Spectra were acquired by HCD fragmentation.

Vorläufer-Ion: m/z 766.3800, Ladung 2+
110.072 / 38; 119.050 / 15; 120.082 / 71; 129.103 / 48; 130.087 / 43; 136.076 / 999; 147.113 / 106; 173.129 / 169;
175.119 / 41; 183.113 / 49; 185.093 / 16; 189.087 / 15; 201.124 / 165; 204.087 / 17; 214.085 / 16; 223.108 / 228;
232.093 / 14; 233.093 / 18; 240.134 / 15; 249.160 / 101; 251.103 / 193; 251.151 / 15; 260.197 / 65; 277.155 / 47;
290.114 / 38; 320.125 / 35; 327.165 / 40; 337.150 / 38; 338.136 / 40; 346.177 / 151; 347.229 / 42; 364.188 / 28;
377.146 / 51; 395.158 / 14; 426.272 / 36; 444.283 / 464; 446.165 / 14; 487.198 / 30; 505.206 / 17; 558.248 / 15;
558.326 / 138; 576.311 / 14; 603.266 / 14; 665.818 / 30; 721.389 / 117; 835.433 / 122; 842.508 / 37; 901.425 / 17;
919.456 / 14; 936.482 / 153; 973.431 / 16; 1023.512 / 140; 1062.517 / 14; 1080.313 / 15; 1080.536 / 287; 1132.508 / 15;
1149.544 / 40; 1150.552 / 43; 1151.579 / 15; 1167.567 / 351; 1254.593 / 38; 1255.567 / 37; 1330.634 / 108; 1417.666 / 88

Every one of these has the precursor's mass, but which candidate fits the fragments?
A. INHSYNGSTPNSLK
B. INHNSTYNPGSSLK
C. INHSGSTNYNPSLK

The peptide is INHSGSTNYNPSLK (C).

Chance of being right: 99%
Fragment assignments: 147.113 y1 | 260.197 y2 | 347.229 y3 | 444.283 y4 | 558.326 y5 | 721.389 y6 | 835.433 y7 | 936.482 y8 | 1023.512 y9 | 1080.536 y10 | 1167.567 y11 | 129.103 y1-H2O | 130.087 y1-NH3 | 426.272 y4-H2O | 919.456 y8-NH3 | 1062.517 y10-H2O | 173.129 SL-CO internal | 183.113 SL-H2O internal | 185.093 PS internal | 189.087 ST internal | 201.124 SL internal | 214.085 SGS-H2O internal | 232.093 SGS internal | 110.072 Imm-H | 136.076 Imm-Y